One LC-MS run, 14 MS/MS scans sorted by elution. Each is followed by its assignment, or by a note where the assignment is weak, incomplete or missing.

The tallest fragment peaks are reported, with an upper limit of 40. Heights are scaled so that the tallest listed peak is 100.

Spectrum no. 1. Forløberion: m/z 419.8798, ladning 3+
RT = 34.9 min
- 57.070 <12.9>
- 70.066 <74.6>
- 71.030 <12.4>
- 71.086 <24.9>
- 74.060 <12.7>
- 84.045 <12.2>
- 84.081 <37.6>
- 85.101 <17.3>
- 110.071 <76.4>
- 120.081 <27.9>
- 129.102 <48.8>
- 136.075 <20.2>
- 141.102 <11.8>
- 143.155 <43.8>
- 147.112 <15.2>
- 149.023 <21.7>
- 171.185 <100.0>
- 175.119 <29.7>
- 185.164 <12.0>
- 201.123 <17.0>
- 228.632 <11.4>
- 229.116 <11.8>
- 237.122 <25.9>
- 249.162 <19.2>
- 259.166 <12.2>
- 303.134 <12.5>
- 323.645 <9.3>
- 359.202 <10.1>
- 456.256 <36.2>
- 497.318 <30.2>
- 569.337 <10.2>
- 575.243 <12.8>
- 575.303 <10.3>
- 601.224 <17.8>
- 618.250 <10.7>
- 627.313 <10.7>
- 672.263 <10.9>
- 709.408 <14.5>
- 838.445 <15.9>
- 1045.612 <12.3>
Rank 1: no peptide assigned

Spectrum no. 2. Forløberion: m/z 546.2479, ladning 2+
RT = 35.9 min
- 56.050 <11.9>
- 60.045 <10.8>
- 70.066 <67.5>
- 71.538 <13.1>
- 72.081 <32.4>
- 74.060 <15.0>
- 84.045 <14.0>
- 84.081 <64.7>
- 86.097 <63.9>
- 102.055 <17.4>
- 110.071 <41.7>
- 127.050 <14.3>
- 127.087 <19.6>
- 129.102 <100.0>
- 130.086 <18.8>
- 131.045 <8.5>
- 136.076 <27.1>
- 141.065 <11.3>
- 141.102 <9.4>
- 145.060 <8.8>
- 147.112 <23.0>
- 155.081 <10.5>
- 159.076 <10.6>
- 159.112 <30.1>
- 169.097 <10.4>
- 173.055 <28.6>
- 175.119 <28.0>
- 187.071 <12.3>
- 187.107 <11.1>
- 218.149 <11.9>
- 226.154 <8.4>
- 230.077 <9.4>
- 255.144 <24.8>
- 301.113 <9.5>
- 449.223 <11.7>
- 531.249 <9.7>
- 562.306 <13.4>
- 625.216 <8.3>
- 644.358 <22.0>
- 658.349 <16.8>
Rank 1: GDGDGGALGHHV (75%)
Ions assigned: 72.081 imm(V), 86.097 imm(L/I), 110.071 imm(H), 145.060 a2, 173.055 b2, 230.077 b3, 255.144 y2, 301.113 int. DGGA, 449.223 y4, 562.306 y5

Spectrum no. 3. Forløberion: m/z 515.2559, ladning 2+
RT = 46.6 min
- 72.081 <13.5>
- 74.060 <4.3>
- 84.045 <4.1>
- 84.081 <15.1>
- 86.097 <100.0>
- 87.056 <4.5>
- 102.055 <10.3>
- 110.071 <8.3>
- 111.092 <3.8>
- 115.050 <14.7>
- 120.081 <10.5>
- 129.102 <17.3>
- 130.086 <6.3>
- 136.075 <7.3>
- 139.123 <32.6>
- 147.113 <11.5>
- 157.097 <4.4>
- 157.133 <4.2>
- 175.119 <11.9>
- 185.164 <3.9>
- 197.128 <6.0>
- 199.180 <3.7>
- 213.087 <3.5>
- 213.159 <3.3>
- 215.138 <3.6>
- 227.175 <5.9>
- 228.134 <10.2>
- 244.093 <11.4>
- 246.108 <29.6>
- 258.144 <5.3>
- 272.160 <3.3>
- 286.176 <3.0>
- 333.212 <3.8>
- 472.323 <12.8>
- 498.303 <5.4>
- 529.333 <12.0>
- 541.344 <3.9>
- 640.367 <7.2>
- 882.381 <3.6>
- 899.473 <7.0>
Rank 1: no reliable match

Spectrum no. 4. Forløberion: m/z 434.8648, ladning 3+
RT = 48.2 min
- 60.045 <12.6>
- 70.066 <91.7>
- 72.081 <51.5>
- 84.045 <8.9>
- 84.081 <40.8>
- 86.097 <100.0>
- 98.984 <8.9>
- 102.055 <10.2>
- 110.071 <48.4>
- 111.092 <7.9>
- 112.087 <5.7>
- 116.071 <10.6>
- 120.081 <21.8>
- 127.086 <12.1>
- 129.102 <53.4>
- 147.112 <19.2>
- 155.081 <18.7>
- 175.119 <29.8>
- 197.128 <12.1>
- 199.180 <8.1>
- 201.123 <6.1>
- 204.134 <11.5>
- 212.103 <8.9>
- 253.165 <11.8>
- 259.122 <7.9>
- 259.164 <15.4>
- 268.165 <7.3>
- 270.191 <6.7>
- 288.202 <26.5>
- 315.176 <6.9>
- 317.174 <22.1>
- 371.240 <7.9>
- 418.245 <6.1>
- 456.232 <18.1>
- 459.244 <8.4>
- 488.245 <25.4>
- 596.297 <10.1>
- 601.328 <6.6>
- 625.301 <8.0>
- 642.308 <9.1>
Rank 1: no reliable match

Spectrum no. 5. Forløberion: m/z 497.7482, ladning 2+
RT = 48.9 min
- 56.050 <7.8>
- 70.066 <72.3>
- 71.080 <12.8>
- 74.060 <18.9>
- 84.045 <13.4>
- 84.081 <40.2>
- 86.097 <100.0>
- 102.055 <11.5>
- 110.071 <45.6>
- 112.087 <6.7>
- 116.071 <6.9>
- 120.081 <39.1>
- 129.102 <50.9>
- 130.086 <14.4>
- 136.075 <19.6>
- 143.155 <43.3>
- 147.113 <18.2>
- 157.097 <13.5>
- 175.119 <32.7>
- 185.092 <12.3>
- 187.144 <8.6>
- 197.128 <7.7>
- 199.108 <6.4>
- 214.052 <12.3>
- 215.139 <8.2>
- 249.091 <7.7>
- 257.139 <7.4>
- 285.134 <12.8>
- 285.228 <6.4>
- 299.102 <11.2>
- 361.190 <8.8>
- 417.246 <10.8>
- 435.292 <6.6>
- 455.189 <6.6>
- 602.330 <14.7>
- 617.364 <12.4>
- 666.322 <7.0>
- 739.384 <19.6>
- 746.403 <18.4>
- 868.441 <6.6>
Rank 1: TM[+15.9949]ESLLER (60%)
Ions assigned: 74.060 a1, 84.045 imm(E-H2O), 86.097 imm(L/I), 102.055 imm(E), 112.087 imm(R-NH3), 175.119 y1, 185.092 b2-CH4SO, 249.091 b2, 417.246 y3, 617.364 y5, 746.403 y6

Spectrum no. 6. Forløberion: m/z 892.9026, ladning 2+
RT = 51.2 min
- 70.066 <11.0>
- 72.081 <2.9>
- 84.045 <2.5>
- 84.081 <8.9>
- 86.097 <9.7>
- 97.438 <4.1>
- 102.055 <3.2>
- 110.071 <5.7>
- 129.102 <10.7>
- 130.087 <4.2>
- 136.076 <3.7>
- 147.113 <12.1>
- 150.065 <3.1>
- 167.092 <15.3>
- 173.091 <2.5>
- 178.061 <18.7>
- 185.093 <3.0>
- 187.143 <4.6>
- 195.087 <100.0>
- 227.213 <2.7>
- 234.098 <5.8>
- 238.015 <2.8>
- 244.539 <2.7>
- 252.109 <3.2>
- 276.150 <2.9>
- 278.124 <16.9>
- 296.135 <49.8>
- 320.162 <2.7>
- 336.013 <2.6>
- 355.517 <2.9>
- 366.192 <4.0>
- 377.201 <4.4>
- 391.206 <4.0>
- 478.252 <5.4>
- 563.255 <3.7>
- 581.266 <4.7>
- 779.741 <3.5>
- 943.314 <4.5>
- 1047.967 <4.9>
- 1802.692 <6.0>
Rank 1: GHTLGDPSYSYETTEK (90%)
Matched intensity: 76%; Specificity: one end was not made by the enzyme
Ions assigned: 70.066 imm(P), 84.045 imm(E-H2O), 84.081 imm(K-NH3), 86.097 imm(L/I), 102.055 imm(E), 110.071 imm(H), 129.102 y1-H2O, 130.087 y1-NH3, 136.076 imm(Y), 147.113 y1, 167.092 a2, 185.093 int. PS, 195.087 b2, 278.124 b3-H2O, 296.135 b3, 377.201 y3, 391.206 b4-H2O, 478.252 y4, 563.255 b6-H2O, 581.266 b6

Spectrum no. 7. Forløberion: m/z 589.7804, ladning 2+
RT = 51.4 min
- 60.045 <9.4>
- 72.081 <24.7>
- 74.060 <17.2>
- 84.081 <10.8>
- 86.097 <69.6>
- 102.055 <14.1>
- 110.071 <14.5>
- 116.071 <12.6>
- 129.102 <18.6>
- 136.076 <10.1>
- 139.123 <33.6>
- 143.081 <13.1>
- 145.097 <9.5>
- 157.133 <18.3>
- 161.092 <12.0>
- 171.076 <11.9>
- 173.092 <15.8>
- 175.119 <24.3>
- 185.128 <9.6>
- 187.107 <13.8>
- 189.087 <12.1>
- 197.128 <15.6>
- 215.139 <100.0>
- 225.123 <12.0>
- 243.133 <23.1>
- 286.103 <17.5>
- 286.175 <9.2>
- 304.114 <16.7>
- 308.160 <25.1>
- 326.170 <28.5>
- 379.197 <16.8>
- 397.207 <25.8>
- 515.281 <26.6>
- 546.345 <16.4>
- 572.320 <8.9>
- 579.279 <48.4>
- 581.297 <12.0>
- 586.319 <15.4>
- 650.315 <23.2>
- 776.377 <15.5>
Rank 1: STDVEETLER (70%)
Ions assigned: 60.045 a1, 72.081 imm(V), 74.060 imm(T), 86.097 imm(L/I), 102.055 imm(E), 161.092 a2, 171.076 b2-H2O, 175.119 y1, 189.087 b2, 286.103 b3-H2O, 304.114 b3, 776.377 y6

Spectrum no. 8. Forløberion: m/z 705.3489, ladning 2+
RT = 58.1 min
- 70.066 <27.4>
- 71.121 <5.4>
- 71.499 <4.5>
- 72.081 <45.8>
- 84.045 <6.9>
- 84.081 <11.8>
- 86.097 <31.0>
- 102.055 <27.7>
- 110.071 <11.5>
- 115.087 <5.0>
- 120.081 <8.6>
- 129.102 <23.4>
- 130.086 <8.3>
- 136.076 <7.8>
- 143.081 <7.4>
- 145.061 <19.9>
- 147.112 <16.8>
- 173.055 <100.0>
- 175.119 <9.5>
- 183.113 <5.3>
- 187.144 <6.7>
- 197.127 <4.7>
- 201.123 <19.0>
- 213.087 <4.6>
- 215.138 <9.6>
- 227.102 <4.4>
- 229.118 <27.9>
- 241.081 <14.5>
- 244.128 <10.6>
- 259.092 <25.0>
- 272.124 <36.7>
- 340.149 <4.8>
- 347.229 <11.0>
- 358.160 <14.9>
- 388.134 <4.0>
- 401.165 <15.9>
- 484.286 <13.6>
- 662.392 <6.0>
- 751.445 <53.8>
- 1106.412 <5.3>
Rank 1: [+43.0058]-EVEEEPGIHSLK (85%)
Matched intensity: 87%
Ions assigned: 70.066 imm(P), 72.081 imm(V), 84.045 imm(E-H2O), 84.081 imm(K-NH3), 86.097 imm(L/I), 102.055 imm(E), 110.071 imm(H), 129.102 y1-H2O, 130.086 y1-NH3, 145.061 a1, 147.112 y1, 173.055 b1, 183.113 int. SL-H2O, 201.123 int. SL, 227.102 int. EP, 229.118 int. VE, 241.081 int. EE-H2O, 244.128 a2, 259.092 int. EE, 272.124 b2, 340.149 int. VEE-H2O, 347.229 y3, 358.160 int. VEE, 388.134 int. EEE, 401.165 b3, 484.286 y4, 751.445 y7

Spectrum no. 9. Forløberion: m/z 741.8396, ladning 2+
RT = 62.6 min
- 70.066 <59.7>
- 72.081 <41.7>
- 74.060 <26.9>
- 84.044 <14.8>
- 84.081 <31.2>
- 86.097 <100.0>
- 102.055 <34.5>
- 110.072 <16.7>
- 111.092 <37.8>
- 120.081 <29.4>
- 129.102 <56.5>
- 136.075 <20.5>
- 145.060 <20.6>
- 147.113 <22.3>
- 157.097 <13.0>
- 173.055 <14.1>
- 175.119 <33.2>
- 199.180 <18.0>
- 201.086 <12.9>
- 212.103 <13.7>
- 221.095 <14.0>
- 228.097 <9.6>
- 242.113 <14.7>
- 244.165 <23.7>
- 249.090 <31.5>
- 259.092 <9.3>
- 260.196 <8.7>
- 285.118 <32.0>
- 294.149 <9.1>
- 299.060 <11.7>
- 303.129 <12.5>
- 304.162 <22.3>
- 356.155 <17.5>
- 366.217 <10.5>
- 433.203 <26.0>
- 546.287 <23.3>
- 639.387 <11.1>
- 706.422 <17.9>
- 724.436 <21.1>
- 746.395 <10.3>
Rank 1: [+43.0058]-TGTAEM[+15.9949]SSILEER (90%)
Matched intensity: 39%
Ions assigned: 74.060 imm(T), 84.044 imm(E-H2O), 86.097 imm(L/I), 102.055 imm(E), 145.060 b1, 175.119 y1, 285.118 b3-H2O, 303.129 b3, 304.162 y2, 356.155 b4-H2O, 433.203 y3, 546.287 y4, 746.395 y6

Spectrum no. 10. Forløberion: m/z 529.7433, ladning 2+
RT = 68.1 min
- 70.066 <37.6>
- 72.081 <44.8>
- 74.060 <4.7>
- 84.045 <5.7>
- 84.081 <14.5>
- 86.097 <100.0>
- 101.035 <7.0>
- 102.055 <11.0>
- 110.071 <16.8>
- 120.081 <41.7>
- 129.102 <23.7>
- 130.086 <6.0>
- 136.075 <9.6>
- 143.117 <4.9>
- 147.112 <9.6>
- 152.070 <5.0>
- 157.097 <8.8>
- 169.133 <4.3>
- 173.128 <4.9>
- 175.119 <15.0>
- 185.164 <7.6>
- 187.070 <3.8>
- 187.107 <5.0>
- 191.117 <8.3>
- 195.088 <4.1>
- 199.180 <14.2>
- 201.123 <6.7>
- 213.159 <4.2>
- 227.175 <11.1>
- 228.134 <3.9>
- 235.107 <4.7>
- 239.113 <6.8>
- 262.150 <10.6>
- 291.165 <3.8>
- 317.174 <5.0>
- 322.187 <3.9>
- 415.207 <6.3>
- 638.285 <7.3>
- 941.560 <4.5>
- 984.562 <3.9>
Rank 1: unassigned

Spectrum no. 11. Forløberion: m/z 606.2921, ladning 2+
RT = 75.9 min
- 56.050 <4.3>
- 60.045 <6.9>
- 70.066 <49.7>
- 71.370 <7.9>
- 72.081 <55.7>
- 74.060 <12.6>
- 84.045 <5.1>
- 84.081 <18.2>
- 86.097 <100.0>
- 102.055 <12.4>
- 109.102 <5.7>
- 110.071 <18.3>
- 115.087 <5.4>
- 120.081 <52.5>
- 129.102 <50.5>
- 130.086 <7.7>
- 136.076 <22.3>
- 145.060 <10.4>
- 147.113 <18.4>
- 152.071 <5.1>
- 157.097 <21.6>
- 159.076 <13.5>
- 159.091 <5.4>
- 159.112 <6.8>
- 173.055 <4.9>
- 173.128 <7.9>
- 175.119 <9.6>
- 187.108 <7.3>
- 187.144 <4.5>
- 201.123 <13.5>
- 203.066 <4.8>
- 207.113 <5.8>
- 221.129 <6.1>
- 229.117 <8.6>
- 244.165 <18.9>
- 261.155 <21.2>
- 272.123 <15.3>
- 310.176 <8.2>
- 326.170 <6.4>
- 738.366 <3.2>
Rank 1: [+43.0058]-LDVTSVEDYK (30%)
Ions assigned: 60.045 imm(S), 72.081 imm(V), 74.060 imm(T), 84.045 imm(E-H2O), 84.081 imm(K-NH3), 86.097 imm(L/I), 102.055 imm(E), 129.102 a1, 130.086 y1-NH3, 136.076 imm(Y), 147.113 y1, 157.097 b1, 159.112 int. SV-CO, 173.128 int. VT-CO, 187.108 int. SV, 201.123 int. VT, 229.117 int. VE, 272.123 b2, 310.176 y2

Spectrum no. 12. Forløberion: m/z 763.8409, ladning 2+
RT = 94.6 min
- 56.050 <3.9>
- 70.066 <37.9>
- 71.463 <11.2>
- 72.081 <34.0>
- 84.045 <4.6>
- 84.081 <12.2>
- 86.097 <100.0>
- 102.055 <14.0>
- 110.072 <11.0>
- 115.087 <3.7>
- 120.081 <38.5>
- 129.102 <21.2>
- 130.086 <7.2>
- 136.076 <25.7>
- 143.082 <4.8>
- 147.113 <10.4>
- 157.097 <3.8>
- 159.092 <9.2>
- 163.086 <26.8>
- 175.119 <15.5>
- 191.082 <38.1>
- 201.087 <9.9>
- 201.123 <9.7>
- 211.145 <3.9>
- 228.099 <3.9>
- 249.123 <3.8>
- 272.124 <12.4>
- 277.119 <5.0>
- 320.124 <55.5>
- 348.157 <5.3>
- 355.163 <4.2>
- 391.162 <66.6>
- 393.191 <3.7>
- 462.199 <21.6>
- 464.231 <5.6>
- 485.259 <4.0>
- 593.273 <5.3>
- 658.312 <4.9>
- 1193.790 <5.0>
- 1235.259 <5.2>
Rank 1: [+43.0058]-FEAAETLEEAAM[+15.9949]R (90%)
Matched intensity: 64%
Ions assigned: 84.045 imm(E-H2O), 86.097 imm(L/I), 102.055 imm(E), 115.087 int. AA-CO, 120.081 imm(F), 143.082 int. AA, 163.086 a1, 175.119 y1, 191.082 b1, 201.087 int. EA, 272.124 int. EAA, 320.124 b2, 391.162 b3, 393.191 y3, 462.199 b4, 464.231 y4, 593.273 y5, 658.312 y6-CH4SO

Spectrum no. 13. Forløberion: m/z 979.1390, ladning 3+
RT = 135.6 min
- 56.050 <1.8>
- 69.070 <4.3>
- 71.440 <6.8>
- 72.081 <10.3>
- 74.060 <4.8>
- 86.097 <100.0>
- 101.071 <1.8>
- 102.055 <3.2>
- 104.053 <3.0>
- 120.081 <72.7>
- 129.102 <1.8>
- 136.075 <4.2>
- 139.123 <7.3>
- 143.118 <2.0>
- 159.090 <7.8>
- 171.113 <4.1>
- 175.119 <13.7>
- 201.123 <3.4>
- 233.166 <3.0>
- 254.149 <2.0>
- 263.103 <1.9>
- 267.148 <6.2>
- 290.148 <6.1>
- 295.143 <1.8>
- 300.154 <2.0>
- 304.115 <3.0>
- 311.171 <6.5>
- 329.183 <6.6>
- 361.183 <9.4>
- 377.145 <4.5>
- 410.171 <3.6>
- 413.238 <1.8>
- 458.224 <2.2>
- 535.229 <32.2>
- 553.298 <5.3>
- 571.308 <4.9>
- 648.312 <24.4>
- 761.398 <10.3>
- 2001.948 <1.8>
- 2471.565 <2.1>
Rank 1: SAIGLELWSMTSDIFFDNFIIC[+71.0371]ADR (90%)
Matched intensity: 87%; Specificity: one end was not made by the enzyme
Ions assigned: 74.060 imm(T), 86.097 imm(L/I), 102.055 imm(E), 104.053 imm(M), 120.081 imm(F), 143.118 int. IG-CO, 159.090 imm(W), 171.113 int. IG, 175.119 y1, 254.149 b3-H2O, 263.103 int. FD, 267.148 int. FF-CO, 290.148 y2, 295.143 int. FF, 300.154 int. GLE, 304.115 int. TSD, 311.171 b4-H2O, 329.183 b4, 361.183 y3, 377.145 int. FDN, 410.171 int. FFD, 413.238 int. IGLE, 535.229 y4, 553.298 b6-H2O, 571.308 b6, 648.312 y5, 761.398 y6

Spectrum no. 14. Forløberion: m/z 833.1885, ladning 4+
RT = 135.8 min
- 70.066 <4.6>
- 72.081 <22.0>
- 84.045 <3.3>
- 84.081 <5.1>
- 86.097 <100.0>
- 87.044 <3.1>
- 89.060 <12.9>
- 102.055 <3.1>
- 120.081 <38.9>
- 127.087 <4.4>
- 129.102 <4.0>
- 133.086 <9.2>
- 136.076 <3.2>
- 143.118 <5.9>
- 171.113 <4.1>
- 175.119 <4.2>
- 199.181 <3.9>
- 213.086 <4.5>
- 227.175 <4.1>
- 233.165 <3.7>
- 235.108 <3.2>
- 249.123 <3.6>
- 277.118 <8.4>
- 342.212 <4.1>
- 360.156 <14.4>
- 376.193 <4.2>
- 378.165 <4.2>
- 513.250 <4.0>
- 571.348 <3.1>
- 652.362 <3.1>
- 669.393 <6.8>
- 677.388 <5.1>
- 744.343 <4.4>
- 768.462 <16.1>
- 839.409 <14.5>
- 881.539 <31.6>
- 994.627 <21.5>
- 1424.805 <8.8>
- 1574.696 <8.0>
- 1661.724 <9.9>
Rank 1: [+43.0058]-AVKDLVVLLFETALLSSGFSLEDPQTHSNR (30%) or AVK[+43.0058]DLVVLLFETALLSSGFSLEDPQTHSNR (5%)
Positional isomers that this scan does not fully resolve.
Ions assigned, taking the likeliest candidate: 70.066 imm(P), 72.081 imm(V), 84.045 imm(E-H2O), 84.081 imm(K-NH3), 86.097 imm(L/I), 102.055 imm(E), 120.081 imm(F), 175.119 y1, 199.181 int. LL-CO, 213.086 int. DP, 227.175 int. LL, 235.108 int. FS, 249.123 int. FE-CO, 277.118 int. FE, 342.212 b3, 360.156 int. FET-H2O, 376.193 y3, 378.165 int. FET, 513.250 y4, 571.348 b10²⁺, 652.362 b6-NH3, 669.393 b6, 677.388 b12-H2O²⁺, 744.343 y13²⁺, 768.462 b7, 839.409 y7, 881.539 b8, 994.627 b9, 1424.805 b13-H2O, 1574.696 y14, 1661.724 y15

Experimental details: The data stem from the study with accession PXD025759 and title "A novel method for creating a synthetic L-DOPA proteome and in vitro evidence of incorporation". Taxon: Homo sapiens. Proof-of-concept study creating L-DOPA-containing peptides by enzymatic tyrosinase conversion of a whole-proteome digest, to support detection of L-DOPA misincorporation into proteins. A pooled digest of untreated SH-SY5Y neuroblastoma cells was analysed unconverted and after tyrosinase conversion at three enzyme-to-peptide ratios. Sample conditions: strain: SH-SY5Y; material: cell lysate tryptic digest (pooled, untreated cells); treatment: tyrosinase conversion; dose: tyrosinase:peptide 1:1. Digest: trypsin. The peptides were measured on Q Exactive.